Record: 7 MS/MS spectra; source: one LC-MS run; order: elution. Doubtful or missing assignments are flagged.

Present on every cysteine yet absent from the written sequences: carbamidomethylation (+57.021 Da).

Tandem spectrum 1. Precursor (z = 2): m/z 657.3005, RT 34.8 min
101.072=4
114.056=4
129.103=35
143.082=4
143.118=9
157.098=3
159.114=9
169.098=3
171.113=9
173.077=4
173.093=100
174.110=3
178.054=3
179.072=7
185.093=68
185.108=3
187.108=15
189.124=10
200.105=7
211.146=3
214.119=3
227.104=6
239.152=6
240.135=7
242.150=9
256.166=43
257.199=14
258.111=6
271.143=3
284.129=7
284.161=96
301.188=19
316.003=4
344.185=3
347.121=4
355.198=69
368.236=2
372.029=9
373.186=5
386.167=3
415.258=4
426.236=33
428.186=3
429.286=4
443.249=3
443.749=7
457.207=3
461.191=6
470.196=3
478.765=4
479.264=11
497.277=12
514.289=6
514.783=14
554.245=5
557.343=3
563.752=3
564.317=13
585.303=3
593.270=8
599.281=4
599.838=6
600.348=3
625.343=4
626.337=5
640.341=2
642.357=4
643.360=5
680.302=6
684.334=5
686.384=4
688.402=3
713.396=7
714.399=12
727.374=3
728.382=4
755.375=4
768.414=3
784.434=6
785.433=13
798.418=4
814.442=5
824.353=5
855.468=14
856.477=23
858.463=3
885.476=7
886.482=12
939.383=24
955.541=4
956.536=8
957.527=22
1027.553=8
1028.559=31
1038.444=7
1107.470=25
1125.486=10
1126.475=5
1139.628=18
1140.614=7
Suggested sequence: RTDGYSGSDVSVA
Posterior probability: 75%
Other contenders: anything else (25%)
Fragment assignments: b11-H2O+ at 1107.47 | b9+ at 939.38 | y2+ at 189.12 | b11+ at 1125.49 | y2-H2O+ at 171.11 | b5+ at 593.27 | b10+ at 1038.44 | b6+ at 680.30 | b9-H2O++ at 461.19 | b8+ at 824.35 | b11-H2O++ at 554.25 | b3+ at 373.19 | b9++ at 470.20

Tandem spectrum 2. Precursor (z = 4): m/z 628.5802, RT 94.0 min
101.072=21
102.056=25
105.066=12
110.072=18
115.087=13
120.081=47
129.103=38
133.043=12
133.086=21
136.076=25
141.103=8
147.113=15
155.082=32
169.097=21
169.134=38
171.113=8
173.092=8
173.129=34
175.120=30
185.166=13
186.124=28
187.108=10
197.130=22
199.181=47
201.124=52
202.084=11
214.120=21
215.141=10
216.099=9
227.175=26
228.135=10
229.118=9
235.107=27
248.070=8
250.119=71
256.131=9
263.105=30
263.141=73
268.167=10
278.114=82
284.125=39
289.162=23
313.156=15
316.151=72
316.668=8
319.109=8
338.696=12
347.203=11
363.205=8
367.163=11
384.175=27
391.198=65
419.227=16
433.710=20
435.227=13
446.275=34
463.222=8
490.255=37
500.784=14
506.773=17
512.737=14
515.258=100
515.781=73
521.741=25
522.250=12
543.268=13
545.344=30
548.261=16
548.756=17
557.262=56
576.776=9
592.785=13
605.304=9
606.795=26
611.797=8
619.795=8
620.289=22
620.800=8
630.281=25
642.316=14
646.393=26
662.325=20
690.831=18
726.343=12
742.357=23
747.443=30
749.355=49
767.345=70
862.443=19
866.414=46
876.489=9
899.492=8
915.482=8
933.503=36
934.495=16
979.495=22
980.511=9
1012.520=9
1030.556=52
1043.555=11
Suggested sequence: QQQKEAEEAAVAPVPGETTVVTAR selected as M+2
Posterior probability: 99%
Fragment assignments: y10++ at 515.78 | b10++ at 557.26 | y10+ at 1030.56 | internal PGE at 284.13 | y9+ at 933.50 | y4+ at 446.28 | y1+ at 175.12 | y7+ at 747.44 | y5+ at 545.34 | b11++ at 606.80 | y6+ at 646.39 | b9++ at 521.74 | Imm-E at 102.06 | a1+ at 101.07 | b13++ at 690.83 | y10-H2O++ at 506.77 | b10-NH3++ at 548.76 | y19++ at 934.50 | b10-H2O++ at 548.26 | b5-NH3++ at 313.16 | b9-H2O++ at 512.74 | b5+ at 642.32 | y3+ at 347.20 | internal VAP at 268.17 | y8+ at 876.49 | y9-H2O+ at 915.48

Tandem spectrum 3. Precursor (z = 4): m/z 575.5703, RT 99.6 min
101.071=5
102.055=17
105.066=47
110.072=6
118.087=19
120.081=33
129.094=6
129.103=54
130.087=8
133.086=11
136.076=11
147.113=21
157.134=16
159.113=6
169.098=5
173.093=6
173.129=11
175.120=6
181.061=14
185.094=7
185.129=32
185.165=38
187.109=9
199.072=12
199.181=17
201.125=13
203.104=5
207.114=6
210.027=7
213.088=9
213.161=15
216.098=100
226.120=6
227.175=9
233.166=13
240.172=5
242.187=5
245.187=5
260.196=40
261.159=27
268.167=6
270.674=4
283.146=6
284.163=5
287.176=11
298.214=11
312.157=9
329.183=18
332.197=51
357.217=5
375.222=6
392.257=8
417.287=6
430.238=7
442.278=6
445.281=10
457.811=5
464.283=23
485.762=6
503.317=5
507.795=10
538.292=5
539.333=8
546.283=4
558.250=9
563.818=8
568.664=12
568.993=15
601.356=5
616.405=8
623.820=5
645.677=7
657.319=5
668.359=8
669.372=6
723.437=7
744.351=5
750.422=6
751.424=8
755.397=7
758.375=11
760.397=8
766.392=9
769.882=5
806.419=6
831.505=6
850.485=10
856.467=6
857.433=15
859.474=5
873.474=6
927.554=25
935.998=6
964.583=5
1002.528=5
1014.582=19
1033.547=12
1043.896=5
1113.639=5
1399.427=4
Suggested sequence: SQLVSIKDGQEVSPDVIKDLK selected as M+1
Posterior probability: 99%
Fragment assignments: b2+ at 216.10 | y1-H2O+ at 129.10 | y2+ at 260.20 | y8+ at 927.55 | y8++ at 464.28 | y1+ at 147.11 | y9+ at 1014.58 | b3+ at 329.18 | Imm-E at 102.06 | b2-NH3+ at 199.07 | y9++ at 507.80 | b3-NH3+ at 312.16 | y1-NH3+ at 130.09 | internal PDVIKD at 668.36 | y5+ at 616.41 | y3+ at 375.22 | y17++ at 936.00 | internal VSP at 284.16 | y3-H2O+ at 357.22 | y10+ at 1113.64 | y2-H2O+ at 242.19 | Imm-Q at 101.07 | y4+ at 503.32

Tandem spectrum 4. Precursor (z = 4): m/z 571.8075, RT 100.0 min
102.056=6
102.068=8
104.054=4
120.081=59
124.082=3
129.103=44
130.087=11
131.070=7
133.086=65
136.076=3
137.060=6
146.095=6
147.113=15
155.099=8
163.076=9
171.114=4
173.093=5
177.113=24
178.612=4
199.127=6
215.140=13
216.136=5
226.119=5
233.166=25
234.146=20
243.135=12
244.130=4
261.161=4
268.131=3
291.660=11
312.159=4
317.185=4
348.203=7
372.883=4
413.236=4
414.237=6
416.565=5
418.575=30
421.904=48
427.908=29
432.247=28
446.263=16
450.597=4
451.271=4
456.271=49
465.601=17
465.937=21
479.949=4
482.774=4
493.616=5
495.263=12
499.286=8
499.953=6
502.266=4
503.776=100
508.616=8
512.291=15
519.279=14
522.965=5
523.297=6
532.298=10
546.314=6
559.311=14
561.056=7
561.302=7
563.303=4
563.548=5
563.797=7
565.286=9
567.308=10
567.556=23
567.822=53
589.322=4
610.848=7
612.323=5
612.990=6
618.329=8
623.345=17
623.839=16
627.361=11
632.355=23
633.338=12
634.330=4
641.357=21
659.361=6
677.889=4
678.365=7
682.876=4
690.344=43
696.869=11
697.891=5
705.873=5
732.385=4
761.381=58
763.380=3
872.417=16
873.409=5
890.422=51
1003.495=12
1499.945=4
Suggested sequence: (carb)-RRPEIPVDKFIEAGNSPTSK
Posterior probability: 75%
Other contenders: anything else (25%)
Fragment assignments: b8++ at 503.78 | Imm-F at 120.08 | y8+ at 761.38 | b9++ at 567.82 | y9+ at 890.42 | y1-H2O+ at 129.10 | y7+ at 690.34 | b10+++ at 427.91 | y4+ at 432.25 | internal FI-CO at 233.17 | b10-H2O++ at 632.36 | precursor-NH3++++ at 567.56 | b10++ at 641.36 | b11+++ isotope at 465.94 | y2+ at 234.15 | b11+++ at 465.60 | b7++ at 446.26 | y9-H2O+ at 872.42 | y1+ at 147.11 | y5+ at 519.28 | b9-NH3++ at 559.31 | internal EI-CO at 215.14 | y10+ at 1003.50 | b8-NH3++ at 495.26 | internal EI at 243.14 | b4++ at 291.66 | y1-NH3+ at 130.09 | b13+++ at 532.30 | precursor-H2O++++ at 567.31 | b4-NH3+ at 565.29 | b12+++ at 508.62 | b16+++ at 618.33 | b5-NH3+ at 678.37 | b5++ at 348.20 | Imm-E at 102.06 | y4-H2O+ at 414.24 | y2-H2O+ at 216.14 | b11++ at 697.89 | internal DK at 244.13 | internal FI at 261.16 | b15+++ at 589.32 | b2++ at 178.61 | internal PVD at 312.16 | y3-H2O+ at 317.19

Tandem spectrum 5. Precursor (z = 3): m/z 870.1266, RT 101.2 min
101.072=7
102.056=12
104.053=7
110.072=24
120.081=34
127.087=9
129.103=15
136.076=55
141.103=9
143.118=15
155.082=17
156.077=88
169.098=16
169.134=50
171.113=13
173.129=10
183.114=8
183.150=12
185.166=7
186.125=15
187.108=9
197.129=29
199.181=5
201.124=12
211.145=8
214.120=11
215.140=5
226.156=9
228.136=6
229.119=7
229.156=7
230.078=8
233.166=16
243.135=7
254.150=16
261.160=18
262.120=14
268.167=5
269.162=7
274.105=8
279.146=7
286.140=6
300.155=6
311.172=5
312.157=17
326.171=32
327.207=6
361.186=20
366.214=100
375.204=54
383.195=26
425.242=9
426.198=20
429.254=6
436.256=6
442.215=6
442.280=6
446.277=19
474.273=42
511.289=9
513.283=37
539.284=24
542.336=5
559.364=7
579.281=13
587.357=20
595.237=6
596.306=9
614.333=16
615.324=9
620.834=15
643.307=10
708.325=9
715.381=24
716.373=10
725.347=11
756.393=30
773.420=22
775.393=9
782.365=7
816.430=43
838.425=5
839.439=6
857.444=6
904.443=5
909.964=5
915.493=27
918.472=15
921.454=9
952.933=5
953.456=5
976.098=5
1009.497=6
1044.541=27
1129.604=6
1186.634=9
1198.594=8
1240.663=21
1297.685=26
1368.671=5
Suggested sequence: IFNVLGEPVDNLGPVEVTTTFPIH
Posterior probability: 99%
Fragment assignments: y3+ at 366.21 | y1+ at 156.08 | b3+ at 375.20 | internal PV-CO at 169.13 | y7+ at 816.43 | b4+ at 474.27 | y4+ at 513.28 | Imm-F at 120.08 | internal EPV at 326.17 | b7-NH3+ at 756.39 | internal PV at 197.13 | y8+ at 915.49 | y9+ at 1044.54 | y12+ at 1297.69 | internal GEPV at 383.20 | y6+ at 715.38 | Imm-H at 110.07 | internal PVDNL at 539.28 | b7+ at 773.42 | y11+ at 1240.66 | b5+ at 587.36 | internal FNV at 361.19 | internal PVDN at 426.20 | a4+ at 446.28 | b2+ at 261.16 | internal GP at 155.08 | internal PVD at 312.16 | internal GPV at 254.15 | y5+ at 614.33 | a2+ at 233.17 | y11++ at 620.83 | internal LG-CO at 143.12 | y17++ at 918.47 | internal NV-CO at 186.13 | internal FN at 262.12 | internal LG at 171.11 | internal VT at 201.12 | internal PI-CO at 183.15 | Imm-E at 102.06 | internal NV at 214.12 | internal VT-CO at 173.13 | internal PVEV at 425.24 | internal PVDNLG at 596.31 | internal GP-CO at 127.09 | internal PI at 211.15 | internal DN at 230.08 | internal VT-H2O at 183.11 | y2+ at 269.16 | internal VE at 229.12 | a5+ at 559.36 | internal NL at 228.14 | internal LGE at 300.16 | internal LGP at 268.17 | y17-NH3++ at 909.96

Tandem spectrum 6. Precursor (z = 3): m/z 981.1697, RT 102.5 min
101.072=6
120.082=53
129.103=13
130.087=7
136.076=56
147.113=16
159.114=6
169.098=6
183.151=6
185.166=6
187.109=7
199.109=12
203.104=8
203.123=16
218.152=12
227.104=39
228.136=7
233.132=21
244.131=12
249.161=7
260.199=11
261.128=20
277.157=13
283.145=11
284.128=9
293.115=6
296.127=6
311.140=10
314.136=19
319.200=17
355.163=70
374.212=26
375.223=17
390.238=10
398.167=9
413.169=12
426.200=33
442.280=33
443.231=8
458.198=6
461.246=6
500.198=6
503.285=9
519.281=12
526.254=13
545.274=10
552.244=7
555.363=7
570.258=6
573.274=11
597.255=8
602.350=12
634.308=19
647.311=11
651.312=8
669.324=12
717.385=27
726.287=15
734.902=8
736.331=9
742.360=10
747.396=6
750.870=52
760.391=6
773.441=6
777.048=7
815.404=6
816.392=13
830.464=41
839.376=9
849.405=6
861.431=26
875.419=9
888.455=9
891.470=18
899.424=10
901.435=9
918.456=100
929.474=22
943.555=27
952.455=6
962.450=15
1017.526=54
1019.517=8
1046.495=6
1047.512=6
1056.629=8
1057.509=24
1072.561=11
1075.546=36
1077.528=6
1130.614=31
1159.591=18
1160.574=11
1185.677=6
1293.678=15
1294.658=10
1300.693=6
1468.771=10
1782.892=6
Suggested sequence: MVPGAGDATVFLPESPADELIIDVQDLK selected as M+1
Posterior probability: 99%
Fragment assignments: Imm-F at 120.08 | y7+ at 830.46 | y6+ at 717.39 | y8+ at 943.56 | internal PES at 314.14 | y16++ at 891.47 | b12+ at 1159.59 | y3+ at 375.22 | y1+ at 147.11 | a2+ at 203.12 | internal PADEL at 526.25 | y1-H2O+ at 129.10 | y5+ at 602.35 | internal PADE at 413.17 | y2+ at 260.20 | b10+ at 899.42 | y13+ at 1468.77 | internal PAD at 284.13 | internal PGAGD at 398.17 | y4+ at 503.29 | internal PESPAD at 597.26 | y13++ at 734.90 | y9+ at 1056.63 | y1-NH3+ at 130.09 | b11+ at 1046.50 | internal PES-H2O at 296.13 | y10+ at 1185.68 | y11+ at 1300.69 | Imm-Q at 101.07

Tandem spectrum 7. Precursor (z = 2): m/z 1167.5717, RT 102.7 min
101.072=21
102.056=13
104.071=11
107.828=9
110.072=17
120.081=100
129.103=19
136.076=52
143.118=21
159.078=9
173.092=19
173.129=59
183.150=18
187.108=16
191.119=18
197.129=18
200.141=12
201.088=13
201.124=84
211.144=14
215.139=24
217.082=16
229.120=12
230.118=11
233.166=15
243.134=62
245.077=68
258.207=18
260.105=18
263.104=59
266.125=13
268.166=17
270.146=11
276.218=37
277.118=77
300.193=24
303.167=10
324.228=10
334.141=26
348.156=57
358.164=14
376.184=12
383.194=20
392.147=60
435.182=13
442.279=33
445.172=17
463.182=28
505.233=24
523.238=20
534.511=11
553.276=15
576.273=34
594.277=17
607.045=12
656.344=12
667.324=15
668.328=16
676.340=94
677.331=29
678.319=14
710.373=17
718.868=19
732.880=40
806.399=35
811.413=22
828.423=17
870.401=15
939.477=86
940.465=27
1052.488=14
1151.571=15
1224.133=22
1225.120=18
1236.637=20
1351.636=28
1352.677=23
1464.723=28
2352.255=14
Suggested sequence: TVVCTIHQPSIDIFEAFDEL
Posterior probability: 99%
Fragment assignments: Imm-F at 120.08 | b12++ at 676.34 | b8+ at 939.48 | b2+ at 201.12 | internal FE at 277.12 | internal DE at 245.08 | y2-H2O+ at 243.13 | internal FDE at 392.15 | internal FD at 263.10 | a2+ at 173.13 | internal FEA at 348.16 | b13++ at 732.88 | b14++ at 806.40 | y5-H2O+ at 576.27 | internal EAFD at 463.18 | b13+ at 1464.72 | internal AFD at 334.14 | y4-H2O+ at 505.23 | b3+ at 300.19 | internal TI at 215.14 | b7+ at 811.41 | Imm-Q at 101.07 | y4+ at 523.24 | b11+ at 1236.64 | internal EA-CO at 173.09 | internal TI-H2O at 197.13 | internal VC at 260.11 | y5+ at 594.28 | Imm-H at 110.07 | internal DE-CO at 217.08 | y7+ at 870.40 | b12-H2O++ at 667.32 | b10-H2O++ at 553.28 | y3-H2O+ at 358.16 | internal HQ at 266.13 | internal EA at 201.09 | Imm-E at 102.06 | b6-H2O+ at 656.34 | internal ID at 229.12 | internal DIF at 376.18

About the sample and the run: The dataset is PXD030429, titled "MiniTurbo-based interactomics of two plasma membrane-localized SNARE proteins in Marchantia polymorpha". The sample analysed here came from Marchantia polymorpha. Digestion protease: trypsin. Instrument: Q Exactive (fragmentation by HCD).